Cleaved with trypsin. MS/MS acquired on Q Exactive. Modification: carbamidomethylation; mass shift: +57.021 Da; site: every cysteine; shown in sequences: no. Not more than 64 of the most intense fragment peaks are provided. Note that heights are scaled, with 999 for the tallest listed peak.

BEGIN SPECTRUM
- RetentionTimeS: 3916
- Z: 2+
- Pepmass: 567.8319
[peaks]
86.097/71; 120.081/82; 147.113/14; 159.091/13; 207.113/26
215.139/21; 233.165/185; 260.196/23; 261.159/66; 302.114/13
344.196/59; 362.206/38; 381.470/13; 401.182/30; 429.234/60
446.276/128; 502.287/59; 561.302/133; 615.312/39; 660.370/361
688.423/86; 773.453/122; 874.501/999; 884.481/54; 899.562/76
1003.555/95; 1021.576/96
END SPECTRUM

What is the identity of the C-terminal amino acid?
K (lysine).

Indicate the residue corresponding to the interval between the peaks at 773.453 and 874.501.
Measured gap 101.048 versus residue mass 101.048: a match to threonine (T).

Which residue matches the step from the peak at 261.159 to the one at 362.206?
That is a gap of 101.047, so it matches threonine (T) (residue mass 101.048).

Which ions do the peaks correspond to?
y1+ +K at 147.113; y2+ +L at 260.196; y3+ +W at 446.276; y4+ +D at 561.302; y5+ +V at 660.370; y6+ +L at 773.453; y7+ +T at 874.501; y8+ +F at 1021.576; b2+ +IF at 261.159; b3+ +T at 362.206; y8-H2O+ at 1003.555; y8-H2O++ at 502.287; b3-H2O+ at 344.196; a2+ at 233.165; TL internal at 215.139; DW internal at 302.114; VDW internal at 401.182; TLVD internal at 429.234; immonium L/I at 86.097; immonium F at 120.081; immonium W at 159.091

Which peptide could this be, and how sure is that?
IFTLVDWLK
Confidence: secure, 99%

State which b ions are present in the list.
b2 and b3.